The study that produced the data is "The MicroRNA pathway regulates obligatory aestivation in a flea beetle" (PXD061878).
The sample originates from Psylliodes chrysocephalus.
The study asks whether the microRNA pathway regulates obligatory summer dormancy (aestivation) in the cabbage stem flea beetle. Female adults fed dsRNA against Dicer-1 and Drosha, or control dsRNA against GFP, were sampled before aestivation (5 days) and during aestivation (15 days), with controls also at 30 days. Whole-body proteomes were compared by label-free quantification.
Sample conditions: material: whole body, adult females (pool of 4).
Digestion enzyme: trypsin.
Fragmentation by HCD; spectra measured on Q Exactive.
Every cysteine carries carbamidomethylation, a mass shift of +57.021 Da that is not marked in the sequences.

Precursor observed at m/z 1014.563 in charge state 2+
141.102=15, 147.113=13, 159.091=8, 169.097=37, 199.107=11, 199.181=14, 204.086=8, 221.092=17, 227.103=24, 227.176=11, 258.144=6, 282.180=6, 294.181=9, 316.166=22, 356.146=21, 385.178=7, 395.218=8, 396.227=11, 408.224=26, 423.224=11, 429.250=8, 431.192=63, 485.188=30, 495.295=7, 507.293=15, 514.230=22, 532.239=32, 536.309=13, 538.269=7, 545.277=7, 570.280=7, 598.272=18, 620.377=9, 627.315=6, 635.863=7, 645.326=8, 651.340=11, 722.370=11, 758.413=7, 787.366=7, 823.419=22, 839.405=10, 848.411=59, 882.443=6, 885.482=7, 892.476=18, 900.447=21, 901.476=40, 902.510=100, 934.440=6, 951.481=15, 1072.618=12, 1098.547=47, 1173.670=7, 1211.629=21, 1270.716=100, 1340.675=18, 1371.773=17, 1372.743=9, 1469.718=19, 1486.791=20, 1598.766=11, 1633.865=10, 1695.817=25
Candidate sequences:
1. LLPAFDTPTGIPNALVNFK (confident)
Modifications: none | Formula: C96H150N22O26 | Intensity explained: 49% | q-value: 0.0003 | Protein: alpha-1,2-Mannosidase (PSYICH_LOCUS2946, A0A9P0CG33) | Position in protein: 304-322 | Taxon: Psylliodes chrysocephalus | Stretches of unproven order: P3-A4, G10-I11, P12-A14
Ion assignments: 147.113 = y1, 199.181 = a2, 227.176 = b2, 282.180 = internal LPA, 294.181 = y2, 316.166 = internal PAF, 396.227 = internal IPNA, 408.224 = y3, 429.250 = internal LPAF, 431.192 = internal PAFD, 495.295 = internal PNALV, 507.293 = y4, 532.239 = internal PAFDT, 620.377 = y5, 635.863 = y12++, 758.413 = b7, 885.482 = y8-NH3, 892.476 = y17-H2O++, 901.476 = y17++, 902.510 = y8, 1072.618 = y10, 1173.670 = y11, 1270.716 = y12, 1371.773 = y13, 1486.791 = y14, 1633.865 = y15